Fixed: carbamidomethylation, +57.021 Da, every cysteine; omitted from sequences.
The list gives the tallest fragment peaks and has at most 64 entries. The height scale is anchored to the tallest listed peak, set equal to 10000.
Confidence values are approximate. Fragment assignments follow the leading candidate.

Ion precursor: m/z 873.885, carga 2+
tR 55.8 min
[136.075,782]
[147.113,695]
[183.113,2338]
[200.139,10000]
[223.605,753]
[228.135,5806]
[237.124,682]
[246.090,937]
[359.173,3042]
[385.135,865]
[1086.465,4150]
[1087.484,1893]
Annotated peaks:
y(1) +K 147.113
y(9) 1086.465
b(2) +NL 228.135
b(3) +M 359.173
a(2) 200.139
int MN 246.090
int PDGD 385.135
imm Y 136.075
Hits:
- NLMNSTPDGDYQTYK, 0.90
Monoisotopic mass: 1745.7567 Da
Measured neutral mass: 1745.755 Da
Residues the ladder does not order: N1-L2, N4-T6, P7-Y14

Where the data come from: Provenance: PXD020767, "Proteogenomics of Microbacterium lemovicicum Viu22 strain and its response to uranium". Sample organism: Microbacterium sp. LEw-1055. Experimental condition: strain: Viu22. The protease used was trypsin. The mass spectrometer was Q Exactive HF.